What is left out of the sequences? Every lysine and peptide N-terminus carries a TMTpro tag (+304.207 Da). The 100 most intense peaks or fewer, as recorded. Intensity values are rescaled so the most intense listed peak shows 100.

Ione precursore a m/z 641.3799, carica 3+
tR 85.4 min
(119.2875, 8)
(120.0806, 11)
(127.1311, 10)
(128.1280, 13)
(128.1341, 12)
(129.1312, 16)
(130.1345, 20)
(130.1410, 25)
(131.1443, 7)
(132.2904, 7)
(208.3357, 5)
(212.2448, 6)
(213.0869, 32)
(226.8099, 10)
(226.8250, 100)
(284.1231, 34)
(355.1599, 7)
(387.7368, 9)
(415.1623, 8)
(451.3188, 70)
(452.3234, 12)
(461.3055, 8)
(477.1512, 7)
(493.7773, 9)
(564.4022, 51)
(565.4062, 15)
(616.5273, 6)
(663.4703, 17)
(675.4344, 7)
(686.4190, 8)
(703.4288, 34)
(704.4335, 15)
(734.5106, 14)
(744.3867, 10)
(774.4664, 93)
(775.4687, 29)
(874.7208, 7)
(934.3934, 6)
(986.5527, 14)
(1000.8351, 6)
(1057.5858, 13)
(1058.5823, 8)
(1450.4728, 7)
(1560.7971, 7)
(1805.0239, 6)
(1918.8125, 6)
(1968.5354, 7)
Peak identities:
451.3188,y1
564.4022,y2
663.4703,y3
734.5106,y4
703.4288,b4
774.4664,b5
986.5527,b7
1057.5858,b8
675.4344,a4
213.0869,int. PD
284.1231,int. APD
355.1599,int. APDA
415.1623,int. PDAM
127.1311,tag reporter
128.1280,tag reporter
128.1341,tag reporter
129.1312,tag reporter
130.1345,tag reporter
130.1410,tag reporter
131.1443,tag reporter
452.3234,y1 isotope
565.4062,y2 isotope
704.4335,b4 isotope
775.4687,b5 isotope
1058.5823,b8 isotope
Candidates:
#1 IN[Deamidated]GIAPDAMAVLK | fairly confident
Modifications: deamidation on N2 | Calculated mass: 1921.1204 Da | Mass error: -1.3 ppm | Intensity explained: 69% | Bonds covered: 8 of 12 | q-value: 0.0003 | Protein's organism: Bdellovibrio bacteriovorus | Measured neutral mass: 1921.118 Da

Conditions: Peptides were produced with trypsin as the protease. Mass spectrometer used: Orbitrap Fusion Lumos.